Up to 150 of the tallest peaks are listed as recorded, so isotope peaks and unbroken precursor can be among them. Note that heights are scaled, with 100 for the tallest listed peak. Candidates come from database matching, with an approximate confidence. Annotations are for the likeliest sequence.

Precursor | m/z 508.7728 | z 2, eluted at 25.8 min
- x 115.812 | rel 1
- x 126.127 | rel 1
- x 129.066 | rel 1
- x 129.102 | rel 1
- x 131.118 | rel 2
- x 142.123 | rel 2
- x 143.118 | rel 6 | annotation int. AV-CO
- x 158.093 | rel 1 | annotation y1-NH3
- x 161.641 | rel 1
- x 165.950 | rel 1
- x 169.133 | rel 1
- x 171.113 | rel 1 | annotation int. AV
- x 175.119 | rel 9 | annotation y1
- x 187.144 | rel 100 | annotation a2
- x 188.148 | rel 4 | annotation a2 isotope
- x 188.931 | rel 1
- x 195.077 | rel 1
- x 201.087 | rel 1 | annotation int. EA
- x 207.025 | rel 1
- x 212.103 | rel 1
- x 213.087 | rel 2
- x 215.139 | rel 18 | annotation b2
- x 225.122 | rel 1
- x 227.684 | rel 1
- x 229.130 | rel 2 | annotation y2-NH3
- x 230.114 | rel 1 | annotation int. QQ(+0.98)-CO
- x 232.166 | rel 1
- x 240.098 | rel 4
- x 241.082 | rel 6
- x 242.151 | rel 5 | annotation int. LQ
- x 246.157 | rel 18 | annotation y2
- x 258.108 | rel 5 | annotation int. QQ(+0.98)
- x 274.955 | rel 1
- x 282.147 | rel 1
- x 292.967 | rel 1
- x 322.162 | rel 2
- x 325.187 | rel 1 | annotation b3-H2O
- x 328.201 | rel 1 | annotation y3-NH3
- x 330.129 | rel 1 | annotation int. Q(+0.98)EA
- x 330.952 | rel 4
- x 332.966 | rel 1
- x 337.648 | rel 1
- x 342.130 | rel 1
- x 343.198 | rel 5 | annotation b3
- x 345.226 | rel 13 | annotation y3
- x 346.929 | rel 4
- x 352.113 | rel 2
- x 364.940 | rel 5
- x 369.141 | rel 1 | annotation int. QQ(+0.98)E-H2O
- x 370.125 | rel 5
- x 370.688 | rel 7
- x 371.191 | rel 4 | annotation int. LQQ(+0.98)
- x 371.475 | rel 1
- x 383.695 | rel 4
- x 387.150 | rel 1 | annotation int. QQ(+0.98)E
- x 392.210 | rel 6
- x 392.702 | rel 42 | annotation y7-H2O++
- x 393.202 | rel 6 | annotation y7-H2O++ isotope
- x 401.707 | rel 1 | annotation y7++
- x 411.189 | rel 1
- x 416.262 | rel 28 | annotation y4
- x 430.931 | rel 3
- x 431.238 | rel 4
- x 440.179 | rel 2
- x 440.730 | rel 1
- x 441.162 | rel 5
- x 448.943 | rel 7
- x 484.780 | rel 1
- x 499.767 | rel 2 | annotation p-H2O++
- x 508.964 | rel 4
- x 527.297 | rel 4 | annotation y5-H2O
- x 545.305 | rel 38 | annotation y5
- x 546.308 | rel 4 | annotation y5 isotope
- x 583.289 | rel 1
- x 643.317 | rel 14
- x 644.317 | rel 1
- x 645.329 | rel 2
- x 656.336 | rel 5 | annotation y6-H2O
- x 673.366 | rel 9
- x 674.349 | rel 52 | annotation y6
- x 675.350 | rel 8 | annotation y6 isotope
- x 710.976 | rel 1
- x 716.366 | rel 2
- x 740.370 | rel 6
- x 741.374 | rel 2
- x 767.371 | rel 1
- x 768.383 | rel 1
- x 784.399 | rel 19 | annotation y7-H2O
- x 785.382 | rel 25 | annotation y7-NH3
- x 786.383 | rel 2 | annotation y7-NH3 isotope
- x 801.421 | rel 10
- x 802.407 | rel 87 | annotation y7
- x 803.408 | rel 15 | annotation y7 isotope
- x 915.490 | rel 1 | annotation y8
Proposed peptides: {"TLQQ(+0.98)EAVAR": 0.99}
Mods: deamidation on Q4
Monoisotopic mass: 1015.5298 Da
Bond coverage: 8 of 8
From protein: Oxysterol-binding protein-related protein 5 (OSBPL5, Q9H0X9)
Residues: 732-740
Organism: Homo sapiens
Order not shown by the fragments: none

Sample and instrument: Sample: Homo sapiens. The protease used was trypsin. Fragmentation | HCD.